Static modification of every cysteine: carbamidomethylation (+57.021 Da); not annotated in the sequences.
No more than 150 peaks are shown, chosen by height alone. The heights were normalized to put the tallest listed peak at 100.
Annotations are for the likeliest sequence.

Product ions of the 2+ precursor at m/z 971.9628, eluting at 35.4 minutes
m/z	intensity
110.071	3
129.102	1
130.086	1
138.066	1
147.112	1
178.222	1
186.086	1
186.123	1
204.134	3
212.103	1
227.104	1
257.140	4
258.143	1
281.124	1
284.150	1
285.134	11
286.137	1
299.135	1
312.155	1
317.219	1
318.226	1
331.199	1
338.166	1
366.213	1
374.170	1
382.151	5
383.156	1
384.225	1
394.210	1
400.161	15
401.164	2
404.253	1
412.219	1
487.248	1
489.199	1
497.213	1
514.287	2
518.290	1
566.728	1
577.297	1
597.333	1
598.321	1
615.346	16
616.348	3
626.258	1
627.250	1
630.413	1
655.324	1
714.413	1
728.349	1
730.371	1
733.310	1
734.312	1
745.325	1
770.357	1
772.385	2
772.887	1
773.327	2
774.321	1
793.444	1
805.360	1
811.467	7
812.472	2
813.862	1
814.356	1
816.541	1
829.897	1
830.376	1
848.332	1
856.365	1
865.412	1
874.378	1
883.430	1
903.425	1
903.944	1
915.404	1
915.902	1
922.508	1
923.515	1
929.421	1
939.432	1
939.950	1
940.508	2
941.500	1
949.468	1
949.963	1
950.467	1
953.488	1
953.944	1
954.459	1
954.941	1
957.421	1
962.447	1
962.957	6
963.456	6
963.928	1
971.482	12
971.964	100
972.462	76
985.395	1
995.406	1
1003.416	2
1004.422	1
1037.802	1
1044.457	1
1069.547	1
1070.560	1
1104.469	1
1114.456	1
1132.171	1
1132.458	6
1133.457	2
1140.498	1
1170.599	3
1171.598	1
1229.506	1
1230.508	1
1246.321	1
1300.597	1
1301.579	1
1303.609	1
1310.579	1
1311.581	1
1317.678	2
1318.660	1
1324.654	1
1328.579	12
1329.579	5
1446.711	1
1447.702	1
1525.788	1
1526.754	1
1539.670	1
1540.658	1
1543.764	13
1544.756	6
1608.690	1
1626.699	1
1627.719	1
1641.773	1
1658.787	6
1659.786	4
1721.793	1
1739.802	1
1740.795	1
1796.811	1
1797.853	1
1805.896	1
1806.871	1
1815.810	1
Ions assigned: y1 +K at 147.112; y2 +G at 204.134; y3 +I at 317.219; y4 +S at 404.253; y5 +N at 518.290; y6 +P at 615.346; y7 +V at 714.413; y8 +P at 811.467; y9 +E at 940.508; y10 +E at 1069.547; y11 +T at 1170.599; y12 +F at 1317.678; y13 +E at 1446.711; y14 +P at 1543.764; y14^2 at 772.385; y15 +D at 1658.787; y15^2 at 829.897; y16^2 +F at 903.425; b2 +HF at 285.134; b3 +D at 400.161; b4 +P at 497.213; b5 +E at 626.258; b6 +F at 773.327; b7 +T at 874.378; b8 +E at 1003.416; b9 +E at 1132.458; b9^2 at 566.728; b10 +P at 1229.506; b11 +V at 1328.579; b13 +PN at 1539.670; b14 +S at 1626.699; b14^2 at 813.862; b15 +I at 1739.802; b16 +G at 1796.811; y1-H2O at 129.102; y1-NH3 at 130.086; y2-H2O at 186.123; y6-H2O at 597.333; y6-NH3 at 598.321; y9-H2O at 922.508; y11-NH3^2 at 577.297; y14-NH3 at 1526.754; y15-NH3 at 1641.773; b3-H2O at 382.151; b7-H2O at 856.365; b8-H2O at 985.395; b9-H2O at 1114.456; b11-H2O at 1310.579; b14-H2O at 1608.690; b15-H2O at 1721.793; a2 at 257.140; a6 at 745.325; a9 at 1104.469; prec-H2O^2 at 962.957; prec^2 at 971.964; int PN at 212.103; int PE at 227.104; int SIG at 258.143; int PNS-H2O at 281.124; int PNS at 299.135; int PEF at 374.170; int PNSI at 412.219; int FDPE at 489.199; imm. H at 110.071; b2 13C at 286.137; y3 13C at 318.226; b3-H2O 13C at 383.156; b3 13C at 401.164; y6 13C at 616.348; y14^2 13C at 772.887; y8 13C at 812.472; y9-H2O 13C at 923.515; prec-H2O^2 13C at 963.456; prec^2 13C at 972.462; b8 13C at 1004.422; b9 13C at 1133.457; y11 13C at 1171.598; b10 13C at 1230.508; b11-H2O 13C at 1311.581; b11 13C at 1329.579; y13 13C at 1447.702; y14 13C at 1544.756; y15 13C at 1659.786; b15 13C at 1740.795
Possible peptides:
* HFDPEFTEEPVPNSIGK [very strong]
PTMs: none
Bonds covered: 16 of 16
Observed mass: 1941.911 Da

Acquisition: Experimental condition: run type: standard. Tandem mass spectra were obtained by HCD. Sample: chemically synthesised peptides.